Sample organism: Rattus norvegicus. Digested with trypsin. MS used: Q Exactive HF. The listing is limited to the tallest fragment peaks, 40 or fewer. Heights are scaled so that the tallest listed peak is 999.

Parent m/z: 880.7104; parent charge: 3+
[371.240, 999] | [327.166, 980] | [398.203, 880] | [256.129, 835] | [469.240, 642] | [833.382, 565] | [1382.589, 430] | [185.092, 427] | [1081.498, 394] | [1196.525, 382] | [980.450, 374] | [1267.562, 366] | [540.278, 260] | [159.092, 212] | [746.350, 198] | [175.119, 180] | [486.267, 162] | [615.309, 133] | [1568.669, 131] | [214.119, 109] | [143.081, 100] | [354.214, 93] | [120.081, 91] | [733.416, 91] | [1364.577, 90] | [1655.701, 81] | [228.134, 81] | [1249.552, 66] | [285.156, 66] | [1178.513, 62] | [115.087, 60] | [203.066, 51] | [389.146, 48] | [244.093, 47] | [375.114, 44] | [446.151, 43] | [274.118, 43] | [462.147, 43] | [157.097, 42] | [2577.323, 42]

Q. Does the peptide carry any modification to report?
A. Yes, it is modified: acetylation on the N-terminus.

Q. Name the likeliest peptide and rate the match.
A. {"(ac)-AAAAAAAAGDSDSWDADTFSMEDPVR": "near certain"}

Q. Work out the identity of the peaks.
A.
| m/z | ion |
|---|---|
| 115.087 | internal AA-CO |
| 120.081 | immonium F |
| 143.081 | internal AA |
| 157.097 | a2+ |
| 159.092 | immonium W |
| 175.119 | y1+ |
| 185.092 | b2+ |
| 203.066 | internal DS |
| 214.119 | internal AAA |
| 228.134 | a3+ |
| 244.093 | internal AGD |
| 256.129 | b3+ |
| 274.118 | internal SW |
| 285.156 | internal AAAA |
| 327.166 | b4+ |
| 354.214 | y3-NH3+ |
| 371.240 | y3+ |
| 375.114 | internal GDSD |
| 389.146 | internal DSW |
| 398.203 | b5+ |
| 469.240 | b6+ |
| 486.267 | y4+ |
| 540.278 | b7+ |
| 615.309 | y5+ |
| 746.350 | y6+ |
| 833.382 | y7+ |
| 980.450 | y8+ |
| 1081.498 | y9+ |
| 1178.513 | y10-H2O+ |
| 1196.525 | y10+ |
| 1249.552 | y11-H2O+ |
| 1267.562 | y11+ |
| 1364.577 | y12-H2O+ |
| 1382.589 | y12+ |
| 1568.669 | y13+ |
| 1655.701 | y14+ |

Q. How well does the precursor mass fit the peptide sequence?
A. Using the theoretical m/z of 880.7100, one obtains an error of +0.4 ppm.